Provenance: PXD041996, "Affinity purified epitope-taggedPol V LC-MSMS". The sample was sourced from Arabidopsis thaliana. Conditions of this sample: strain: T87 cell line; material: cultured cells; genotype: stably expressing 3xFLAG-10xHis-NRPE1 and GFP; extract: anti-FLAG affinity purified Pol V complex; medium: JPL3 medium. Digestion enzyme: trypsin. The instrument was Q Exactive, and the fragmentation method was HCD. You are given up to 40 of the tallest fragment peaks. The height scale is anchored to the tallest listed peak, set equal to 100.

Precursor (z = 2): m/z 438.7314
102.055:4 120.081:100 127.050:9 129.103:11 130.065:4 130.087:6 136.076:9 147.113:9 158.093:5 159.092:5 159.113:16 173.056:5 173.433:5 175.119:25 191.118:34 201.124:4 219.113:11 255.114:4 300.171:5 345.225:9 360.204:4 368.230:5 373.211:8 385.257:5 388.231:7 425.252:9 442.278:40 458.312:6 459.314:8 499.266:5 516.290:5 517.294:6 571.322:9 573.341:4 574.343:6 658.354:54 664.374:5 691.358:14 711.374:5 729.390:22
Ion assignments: y1 +R 175.119, y3 +PL 385.257, y4 +G 442.278, y5 +E 571.322, y6 +S 658.354, y7 +A 729.390, b2 +FA 219.113, y1-NH3 158.093, y3-NH3 368.230, y4-NH3 425.252, y7-H2O 711.374, a2 191.118, imm E 102.055, imm F 120.081
Proposed peptides:
#1 FASEGPLR (strong, 90%)
Elemental formula: C39H61N11O12; Monoisotopic mass: 875.4501 Da; Matched intensity: 65%; Bonds covered: 6 of 7; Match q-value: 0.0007